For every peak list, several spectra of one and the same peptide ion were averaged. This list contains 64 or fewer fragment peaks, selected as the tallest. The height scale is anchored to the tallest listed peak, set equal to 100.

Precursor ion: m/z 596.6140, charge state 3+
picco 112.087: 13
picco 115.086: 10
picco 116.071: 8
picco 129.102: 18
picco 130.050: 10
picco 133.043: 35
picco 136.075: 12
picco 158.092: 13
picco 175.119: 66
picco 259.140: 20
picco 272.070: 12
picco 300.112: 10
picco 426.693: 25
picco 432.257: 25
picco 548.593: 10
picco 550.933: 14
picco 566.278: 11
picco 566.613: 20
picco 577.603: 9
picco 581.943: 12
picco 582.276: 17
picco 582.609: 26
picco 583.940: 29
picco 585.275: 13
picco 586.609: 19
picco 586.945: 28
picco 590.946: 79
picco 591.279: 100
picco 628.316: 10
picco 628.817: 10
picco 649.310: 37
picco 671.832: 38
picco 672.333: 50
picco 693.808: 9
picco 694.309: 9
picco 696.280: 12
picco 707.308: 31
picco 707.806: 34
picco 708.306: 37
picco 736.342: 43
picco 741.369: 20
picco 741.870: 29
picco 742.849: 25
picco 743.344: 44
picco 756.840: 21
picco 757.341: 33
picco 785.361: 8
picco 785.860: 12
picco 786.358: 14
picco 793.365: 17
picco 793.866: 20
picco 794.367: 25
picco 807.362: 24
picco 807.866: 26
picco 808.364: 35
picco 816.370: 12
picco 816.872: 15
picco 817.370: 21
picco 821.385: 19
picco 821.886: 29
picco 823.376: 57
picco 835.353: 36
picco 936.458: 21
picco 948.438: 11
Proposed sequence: [Acetyl]-SC[Carbamidomethyl]RSYRISSGC[Carbamidomethyl]GVTR
Estimated confidence: high, 99%
Mods: acetylation on the N-terminus, carbamidomethylation on C2 and carbamidomethylation on C11; Molecular formula: C70H118N26O25S2; Calculated mass: 1786.8203 Da; Protein: Keratin, type II cuticular Hb5 (KRT85, P78386); Species: Homo sapiens; Stretches of unproven order: C2-R3, G10-C11
Peaks accounted for:
Imm-R-NH3: 112.087
b1: 130.050
Imm-C(cam): 133.043
Imm-Y: 136.075
y1-NH3: 158.092
y1: 175.119
y2-NH3: 259.140
b2-H2O: 272.070
b6²⁺: 426.693
y4: 432.257
y11²⁺: 628.316
y11²⁺+i: 628.817
y6: 649.310
y12²⁺: 671.832
y12²⁺+i: 672.333
b5: 696.280
b12²⁺: 707.308
b12²⁺+i: 707.806
b12²⁺+2i: 708.306
y7: 736.342
y13-NH3²⁺: 741.369
y13-NH3²⁺+i: 741.870
b13²⁺: 756.840
b13²⁺+i: 757.341
b14²⁺: 807.362
b14²⁺+i: 807.866
b14²⁺+2i: 808.364
y14-NH3²⁺: 821.385
y14-NH3²⁺+i: 821.886
y8: 823.376
b6-NH3: 835.353
y9: 936.458
b7-NH3: 948.438

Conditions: The sample under study is from Homo sapiens. Fragmentation was carried out by HCD.